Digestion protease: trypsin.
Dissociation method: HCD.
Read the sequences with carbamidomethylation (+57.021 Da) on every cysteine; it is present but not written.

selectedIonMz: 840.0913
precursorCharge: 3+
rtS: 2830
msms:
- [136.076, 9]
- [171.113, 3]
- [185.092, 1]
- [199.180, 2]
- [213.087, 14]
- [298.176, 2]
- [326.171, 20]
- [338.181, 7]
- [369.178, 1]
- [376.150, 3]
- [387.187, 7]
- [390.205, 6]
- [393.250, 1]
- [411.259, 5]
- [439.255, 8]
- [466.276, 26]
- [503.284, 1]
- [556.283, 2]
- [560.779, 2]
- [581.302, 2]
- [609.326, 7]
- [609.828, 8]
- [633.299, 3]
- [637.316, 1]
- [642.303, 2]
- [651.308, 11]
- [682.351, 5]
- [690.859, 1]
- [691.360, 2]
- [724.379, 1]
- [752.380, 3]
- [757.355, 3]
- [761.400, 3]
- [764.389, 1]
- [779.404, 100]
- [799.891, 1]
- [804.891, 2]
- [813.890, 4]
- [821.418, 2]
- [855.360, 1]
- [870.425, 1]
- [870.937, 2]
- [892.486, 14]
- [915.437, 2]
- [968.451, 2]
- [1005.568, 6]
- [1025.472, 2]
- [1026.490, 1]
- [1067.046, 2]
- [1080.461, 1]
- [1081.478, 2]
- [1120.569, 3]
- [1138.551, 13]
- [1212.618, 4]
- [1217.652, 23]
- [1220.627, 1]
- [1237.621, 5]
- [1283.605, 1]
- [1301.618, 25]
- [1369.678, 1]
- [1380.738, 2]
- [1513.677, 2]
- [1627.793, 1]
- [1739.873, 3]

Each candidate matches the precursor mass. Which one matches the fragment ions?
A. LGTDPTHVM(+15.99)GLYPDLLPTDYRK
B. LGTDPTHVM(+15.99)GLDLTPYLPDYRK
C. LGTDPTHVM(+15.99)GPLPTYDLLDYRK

A, i.e. LGTDPTHVM(+15.99)GLYPDLLPTDYRK.

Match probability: 0.99
Annotation: 466.276 (y3 +YRK); 581.302 (y4 +D); 682.351 (y5 +T); 779.404 (y6 +P); 390.205 (y6^2); 892.486 (y7 +L); 1005.568 (y8 +L); 503.284 (y8^2); 1217.652 (y10 +PD); 609.326 (y10^2); 690.859 (y11^2 +Y); 171.113 (b2 +LG); 387.187 (b4 +TD); 821.418 (b8); 968.451 (b9 +M(+15.99)); 1025.472 (b10 +G); 1138.551 (b11 +L); 1301.618 (b12 +Y); 651.308 (b12^2); 1513.677 (b14 +PD); 757.355 (b14^2); 813.890 (b15^2 +L); 1739.873 (b16 +L); 870.425 (b16^2); 761.400 (y6-H2O); 369.178 (b4-H2O); 560.779 (b11-H2O^2); 1237.621 (b12-CH4SO); 1283.605 (b12-H2O); 642.303 (b12-H2O^2); 804.891 (b15-H2O^2); 185.092 (int(DP-CO)); 213.087 (int(DP)); 326.171 (int(PDL)); 338.181 (int(THV)); 376.150 (int(YPD)); 439.255 (int(PDLL)); 633.299 (int(PTDYR)); 136.076 (immonium Y); 609.828 (y10^2 M+1); 691.360 (y11^2 M+1)